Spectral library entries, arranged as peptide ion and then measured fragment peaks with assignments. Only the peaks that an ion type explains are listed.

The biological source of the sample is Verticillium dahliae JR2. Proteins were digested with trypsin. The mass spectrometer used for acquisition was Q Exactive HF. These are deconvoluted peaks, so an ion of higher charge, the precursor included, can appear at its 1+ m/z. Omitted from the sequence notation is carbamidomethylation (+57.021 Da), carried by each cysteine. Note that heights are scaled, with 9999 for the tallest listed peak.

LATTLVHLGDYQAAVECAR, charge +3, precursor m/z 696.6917
157.134	4141 (a2)
158.093	2581 (y1-NH3)
175.119	4228 (y1)
185.129	3826 (b2)
406.187	2793 (y3)
535.229	6589 (y4)
634.296	7347 (y5)
705.334	8787 (y6)
776.373	9999 (y7)
904.427	1302 (y8)
1067.493	1454 (y9)
1184.622	1191 (b11)
1239.548	2738 (y11)
1352.623	1881 (y12)
1489.687	2420 (y13)
ID confidence: 99%

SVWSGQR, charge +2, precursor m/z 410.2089
72.082	1210 (imm. V)
101.071	604 (imm. Q)
158.092	346 (y1-NH3)
159.092	3376 (imm. W)
159.113	9999 (a2)
175.119	710 (y1)
186.088	389 (int(GQ))
187.108	1473 (b2)
286.151	107 (y2-NH3)
303.177	101 (y2)
360.200	1063 (y3)
430.207	127 (y4-NH3)
447.231	3481 (y4)
615.299	129 (y5-H2O)
616.283	1821 (y5-NH3)
633.311	5454 (y5)
ID confidence: 99%

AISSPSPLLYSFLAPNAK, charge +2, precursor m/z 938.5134
136.076	348 (imm. Y)
157.098	843 (int(SP-CO))
157.134	4821 (a2)
183.150	1055 (int(PL-CO))
185.092	2003 (int(SP))
185.128	3571 (b2)
211.144	1561 (int(PL))
212.104	661 (int(PN))
254.114	616 (int(SSP-H2O))
254.150	2126 (b3-H2O)
272.126	536 (int(SSP))
272.161	1036 (b3)
283.140	622 (int(APN))
324.228	1438 (int(PLL))
332.194	558 (y3)
341.183	2012 (b4-H2O)
359.195	296 (b4)
395.227	1093 (int(PSPL))
412.219	316 (y4-NH3)
429.246	9999 (y4)
487.291	565 (int(PLLY))
500.283	4460 (y5)
508.315	814 (int(PSPLL))
613.367	1288 (y6)
671.380	967 (int(PSPLLY))
759.422	885 (y14++)
847.468	4038 (y8)
1010.528	6362 (y9)
1123.613	3071 (y10)
1236.694	319 (y11)
1333.751	8481 (y12)
1420.779	1243 (y13)
1517.838	5659 (y14)
1691.897	942 (y16)
ID confidence: 99%

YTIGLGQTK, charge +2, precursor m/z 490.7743
84.081	810 (imm. K-NH3)
86.097	7060 (imm. L/I)
101.071	919 (imm. Q)
129.102	903 (y1-H2O)
130.086	752 (y1-NH3)
136.076	9999 (imm. Y)
143.119	210 (int(IG-CO))
147.113	1124 (y1)
171.113	604 (int(IG))
186.087	183 (int(GQ))
187.144	1821 (int(TI-CO))
197.128	239 (int(TI-H2O))
215.139	908 (int(TI))
230.149	316 (y2-H2O)
237.123	7280 (a2)
247.107	2462 (b2-H2O)
248.160	1289 (y2)
265.118	3503 (b2)
299.172	184 (int(LGQ))
356.192	252 (int(GLGQ))
360.193	208 (b3-H2O)
376.217	279 (y3)
433.240	2673 (y4)
546.328	1229 (y5)
585.340	341 (y6-H2O)
603.347	9857 (y6)
698.420	286 (y7-H2O)
716.431	6518 (y7)
ID confidence: 99%

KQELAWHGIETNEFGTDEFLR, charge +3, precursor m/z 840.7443
175.119	2402 (y1)
215.139	1373 (int(EL-CO))
239.149	538 (b2-H2O)
240.134	1311 (b2-NH3)
243.134	582 (int(EL))
314.170	659 (int(ELA))
369.176	1173 (b3-NH3)
435.272	1179 (y3)
532.288	642 (b9++)
564.315	3269 (y4)
570.327	521 (b5)
638.326	529 (b11-H2O++)
679.339	1358 (y5)
756.401	1752 (b6)
768.873	1518 (b13++)
780.389	1731 (y6)
837.413	9999 (y7)
865.466	2347 (a7)
893.459	3150 (b7)
950.483	4190 (b8)
984.479	7491 (y8)
1113.525	3239 (y9)
1196.570	620 (y20++)
1227.557	1507 (y10)
1328.606	3066 (y11)
1389.683	786 (b12-H2O)
1457.667	2024 (y12)
1627.770	2454 (y14)
1764.812	1862 (y15)
2264.060	2158 (y19)
2375.086	1537 (y20-NH3)
ID confidence: 99%

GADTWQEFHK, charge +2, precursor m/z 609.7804
101.071	9209 (a2)
110.072	5542 (imm. H)
120.081	1531 (imm. F)
129.066	9999 (b2)
129.102	6249 (y1-H2O)
130.086	2834 (y1-NH3)
147.113	5660 (y1)
159.091	6692 (imm. W)
189.087	3508 (int(DT-CO))
199.071	1959 (int(DT-H2O))
217.081	3570 (int(DT))
244.093	6739 (b3)
260.139	2451 (int(TW-CO))
266.161	3732 (y2-H2O)
284.171	7411 (y2)
285.136	3008 (int(FH))
288.133	880 (int(TW))
315.144	968 (int(WQ))
327.129	2159 (b4-H2O)
345.141	3098 (b4)
414.177	724 (int(EFH))
431.238	3962 (y3)
513.207	684 (b5-H2O)
536.747	739 (y8-H2O++)
560.284	5675 (y4)
670.331	2410 (y5-H2O)
671.316	4829 (y5-NH3)
688.343	6291 (y5)
874.420	9592 (y6)
975.467	4658 (y7)
ID confidence: 99%